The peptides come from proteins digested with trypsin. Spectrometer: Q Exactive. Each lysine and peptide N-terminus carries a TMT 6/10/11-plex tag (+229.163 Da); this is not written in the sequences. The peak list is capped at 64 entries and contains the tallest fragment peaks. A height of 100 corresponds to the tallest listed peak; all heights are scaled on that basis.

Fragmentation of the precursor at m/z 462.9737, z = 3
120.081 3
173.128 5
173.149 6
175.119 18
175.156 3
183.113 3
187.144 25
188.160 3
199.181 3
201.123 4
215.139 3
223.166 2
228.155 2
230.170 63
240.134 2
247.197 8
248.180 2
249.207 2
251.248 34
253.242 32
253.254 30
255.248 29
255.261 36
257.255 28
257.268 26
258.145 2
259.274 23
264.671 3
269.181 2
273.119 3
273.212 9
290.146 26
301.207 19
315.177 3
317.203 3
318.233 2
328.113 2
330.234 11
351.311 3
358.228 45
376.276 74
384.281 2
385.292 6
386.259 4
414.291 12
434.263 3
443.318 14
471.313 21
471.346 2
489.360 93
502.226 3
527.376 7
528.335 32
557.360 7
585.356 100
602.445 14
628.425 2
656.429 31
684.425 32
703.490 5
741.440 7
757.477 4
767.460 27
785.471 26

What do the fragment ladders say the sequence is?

For the precursor at m/z 462.9737 in charge state 3+, the neutral mass is 1385.899 Da.

In the y series, reading runs from the C-terminus and begins at water plus a proton (19.018):
y1 376.276: +357.258 = K(+229.16)
y2 489.360: +113.084 = L/I
y3 602.445: +113.085 = L/I
y4 703.490: +101.045 = T
Gap between the last y ion and the whole peptide (MH+): 683.42 = residues left unassigned

In the b series, reading runs from the N-terminus and begins at a proton (1.007):
b1 358.228: +357.221 = Q with the terminal +229.16
b2 471.313: +113.085 = L/I
b3 528.335: +57.022 = G
b4 585.356: +57.021 = G
b5 684.425: +99.069 = V
b6 785.471: +101.046 = T
From the last b ion to the whole peptide (MH+, less water): 583.42 = residues left unassigned

Sequence matched: QIGGVTILK (theoretical mass 1385.901 Da). The masses do not tell L from I, so that choice is not read from the ladders.

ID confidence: very high, 99%
Ions assigned:
m/z 173.128: internal VT-CO
m/z 183.113: internal VT-H2O
m/z 187.144: internal TI-CO
m/z 201.123: internal VT
m/z 215.139: internal TI
m/z 230.170: cleaved tag
m/z 240.134: internal GVT-H2O
m/z 258.145: internal GVT
m/z 330.234: a(1)+
m/z 358.228: b(1)+
m/z 376.276: y(1)+
m/z 443.318: a(2)+
m/z 471.313: b(2)+
m/z 471.346: y(2)-H2O+
m/z 489.360: y(2)+
m/z 528.335: b(3)+
m/z 557.360: a(4)+
m/z 585.356: b(4)+
m/z 602.445: y(3)+
m/z 656.429: a(5)+
m/z 684.425: b(5)+
m/z 703.490: y(4)+
m/z 757.477: a(6)+
m/z 767.460: b(6)-H2O+
m/z 785.471: b(6)+